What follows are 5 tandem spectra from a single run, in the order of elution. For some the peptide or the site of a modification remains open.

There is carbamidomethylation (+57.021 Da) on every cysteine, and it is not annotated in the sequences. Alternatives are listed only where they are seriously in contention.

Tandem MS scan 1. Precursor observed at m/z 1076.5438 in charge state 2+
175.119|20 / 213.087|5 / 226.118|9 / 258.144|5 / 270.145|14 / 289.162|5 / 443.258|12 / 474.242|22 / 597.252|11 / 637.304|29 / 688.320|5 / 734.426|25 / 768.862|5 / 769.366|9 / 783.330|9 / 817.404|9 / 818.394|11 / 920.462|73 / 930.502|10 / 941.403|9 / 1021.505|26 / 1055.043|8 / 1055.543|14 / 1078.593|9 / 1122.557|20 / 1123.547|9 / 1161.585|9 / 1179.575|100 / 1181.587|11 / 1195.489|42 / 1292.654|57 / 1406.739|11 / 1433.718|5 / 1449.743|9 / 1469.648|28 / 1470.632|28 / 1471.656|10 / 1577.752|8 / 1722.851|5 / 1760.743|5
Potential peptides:
- VSTVGMQ(+0.98)RLGTTPSVYGGAGGR | 55%
- VSTVGMQR(+0.98)LGTTPSVYGGAGGR | 30%
- something unlisted | 15%
The peaks do not settle the modification site.
From protein: Keratin, type I cytoskeletal 20 (KRT20, P35900)
Protein positions: 21-42
Ion assignments for the first candidate:
1179.575 → y13
920.462 → y10
1292.654 → y14
637.304 → y7
1021.505 → y11
474.242 → y6
175.119 → y1
1122.557 → y12
270.145 → b3-H2O
258.144 → internal TVG
289.162 → y3

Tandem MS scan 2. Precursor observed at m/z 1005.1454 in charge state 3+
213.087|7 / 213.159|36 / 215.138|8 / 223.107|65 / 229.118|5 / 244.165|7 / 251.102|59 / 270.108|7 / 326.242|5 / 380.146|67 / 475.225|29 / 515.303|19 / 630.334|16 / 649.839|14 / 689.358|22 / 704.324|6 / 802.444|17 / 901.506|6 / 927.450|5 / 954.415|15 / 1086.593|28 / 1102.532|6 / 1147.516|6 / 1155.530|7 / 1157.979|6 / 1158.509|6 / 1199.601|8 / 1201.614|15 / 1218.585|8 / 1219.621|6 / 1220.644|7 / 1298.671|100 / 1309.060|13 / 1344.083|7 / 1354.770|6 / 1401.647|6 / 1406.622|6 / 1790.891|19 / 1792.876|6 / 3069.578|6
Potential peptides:
- (+43.01)-MAMAASSSSVEKSYELPDGQVITIGNER | 90%
From protein: Putative beta-actin-like protein 3 (POTEKP, Q9BYX7)
Protein positions: 227-254
Ion assignments:
1298.671 → y12
380.146 → internal SYE
475.225 → y4
1086.593 → y10
689.358 → y6
1790.891 → y16
802.444 → y7
1201.614 → y11
649.839 → y12²⁺
270.108 → internal PDG
901.506 → y8

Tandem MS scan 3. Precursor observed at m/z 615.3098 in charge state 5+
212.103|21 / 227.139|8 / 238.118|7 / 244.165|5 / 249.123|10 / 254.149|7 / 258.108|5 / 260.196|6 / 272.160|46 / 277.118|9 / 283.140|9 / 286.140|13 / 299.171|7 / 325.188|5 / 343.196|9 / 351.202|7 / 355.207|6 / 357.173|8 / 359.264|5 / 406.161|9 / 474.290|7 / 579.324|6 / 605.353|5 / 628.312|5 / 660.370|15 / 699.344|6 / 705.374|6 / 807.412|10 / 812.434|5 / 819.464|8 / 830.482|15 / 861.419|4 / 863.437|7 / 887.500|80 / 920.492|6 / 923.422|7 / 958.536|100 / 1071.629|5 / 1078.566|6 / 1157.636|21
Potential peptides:
- WNSDMPGRKPGCVAMRTGIAGGLWDVLK | 90%
From protein: Macrophage mannose receptor 1 (MRC1, P22897)
Protein positions: 589-616
Ion assignments:
958.536 → y9
887.500 → y8
272.160 → internal TGI
660.370 → y5
830.482 → y7
343.196 → internal TGIA
254.149 → internal TGI-H2O
474.290 → y4
299.171 → internal GIAG
260.196 → y2
1071.629 → y10
359.264 → y3

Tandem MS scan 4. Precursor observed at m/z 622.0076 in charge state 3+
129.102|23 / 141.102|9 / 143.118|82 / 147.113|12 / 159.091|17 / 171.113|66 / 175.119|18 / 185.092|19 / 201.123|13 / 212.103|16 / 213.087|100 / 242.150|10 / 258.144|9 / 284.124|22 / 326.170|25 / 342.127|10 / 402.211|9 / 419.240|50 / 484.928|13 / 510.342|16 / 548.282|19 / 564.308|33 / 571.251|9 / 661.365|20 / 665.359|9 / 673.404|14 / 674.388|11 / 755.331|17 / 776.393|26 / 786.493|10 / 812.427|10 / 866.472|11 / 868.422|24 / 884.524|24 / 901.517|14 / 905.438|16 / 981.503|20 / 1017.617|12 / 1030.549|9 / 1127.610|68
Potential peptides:
- (+42.01)-KGLAPDLPEDLYHLIK | 90%
From protein: Small ribosomal subunit protein uS15 (RPS13, P62277)
Protein positions: 78-93
Ion assignments:
143.118 → a1
1127.610 → y9
171.113 → b1
564.308 → y9²⁺
326.170 → internal PDL
129.102 → y1-H2O
284.124 → internal APD
510.342 → y4
673.404 → y5
901.517 → y7
147.113 → y1
242.150 → internal GLA
342.127 → internal PED
786.493 → y6
1030.549 → y8

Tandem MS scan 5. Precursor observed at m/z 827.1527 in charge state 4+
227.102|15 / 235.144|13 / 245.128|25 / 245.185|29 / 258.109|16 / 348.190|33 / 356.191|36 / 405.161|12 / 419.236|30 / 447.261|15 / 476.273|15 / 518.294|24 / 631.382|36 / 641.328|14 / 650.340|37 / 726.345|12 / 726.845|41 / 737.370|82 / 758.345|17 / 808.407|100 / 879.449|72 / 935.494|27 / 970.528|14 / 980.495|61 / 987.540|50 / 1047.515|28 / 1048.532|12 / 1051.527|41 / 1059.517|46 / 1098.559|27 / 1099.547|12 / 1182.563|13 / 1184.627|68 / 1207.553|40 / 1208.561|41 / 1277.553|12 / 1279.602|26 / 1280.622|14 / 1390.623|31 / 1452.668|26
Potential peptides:
- RDIKEKLCYVALDFENEMATAASSSSLEK | 90%
Ion assignments:
808.407 → y8
737.370 → y7
879.449 → y9
980.495 → y10
1051.527 → y11
650.340 → y6
1452.668 → y26-NH3²⁺
476.273 → y4
447.261 → internal YVAL
1182.563 → y12

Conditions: The sample was obtained from Homo sapiens. Recorded for this sample: material: colon mucosa biopsy; clinical group: rheumatoid arthritis, gastrointestinal healthy; method: label-free LC-MS/MS, Q Exactive Plus, positive DDA. These are HCD spectra.